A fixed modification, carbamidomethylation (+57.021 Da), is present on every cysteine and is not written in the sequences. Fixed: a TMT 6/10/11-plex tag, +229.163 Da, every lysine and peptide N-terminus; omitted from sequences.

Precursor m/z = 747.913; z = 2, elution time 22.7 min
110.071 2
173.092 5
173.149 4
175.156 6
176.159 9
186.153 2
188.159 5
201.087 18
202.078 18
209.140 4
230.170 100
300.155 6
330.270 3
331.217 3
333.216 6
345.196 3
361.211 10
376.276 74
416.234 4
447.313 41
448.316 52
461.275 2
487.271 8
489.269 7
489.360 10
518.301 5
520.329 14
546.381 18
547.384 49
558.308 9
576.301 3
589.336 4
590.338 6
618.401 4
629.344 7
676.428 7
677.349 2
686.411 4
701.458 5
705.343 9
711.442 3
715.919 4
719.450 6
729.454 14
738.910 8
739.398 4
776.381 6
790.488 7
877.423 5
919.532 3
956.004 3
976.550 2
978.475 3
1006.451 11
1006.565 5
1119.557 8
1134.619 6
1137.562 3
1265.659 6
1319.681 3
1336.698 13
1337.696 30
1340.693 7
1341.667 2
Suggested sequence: MQSEATEIK
Probability correct: 99%
Also possible: none in contention
Calculated monoisotopic mass: 1493.8165 Da; Explained intensity: 40%; Bond coverage: 8 of 8; Observed mass: 1493.811 Da; Order not shown by the fragments: none
What each peak is: 230.170 (intact tag) | 333.216 (a1) | 361.211 (b1) | 376.276 (y1) | 461.275 (a2) | 489.269 (b2) | 489.360 (y2) | 576.301 (b3) | 618.401 (y3) | 677.349 (a4) | 705.343 (b4) | 719.450 (y4) | 738.910 (prec-18(2+)) | 739.398 (prec-17(2+)) | 776.381 (b5) | 790.488 (y5) | 877.423 (b6) | 919.532 (y6) | 1006.565 (y7) | 1119.557 (b8) | 1134.619 (y8)

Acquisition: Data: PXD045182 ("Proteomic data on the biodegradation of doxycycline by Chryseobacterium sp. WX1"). In terms of species, the sample is from Chryseobacterium sp. P567. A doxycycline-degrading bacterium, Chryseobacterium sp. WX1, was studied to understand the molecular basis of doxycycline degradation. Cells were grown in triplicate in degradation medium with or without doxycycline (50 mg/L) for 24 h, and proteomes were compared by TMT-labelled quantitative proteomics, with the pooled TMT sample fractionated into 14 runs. The proteins had been digested by trypsin. Spectra were acquired by HCD fragmentation; the instrument was Orbitrap Exploris 480.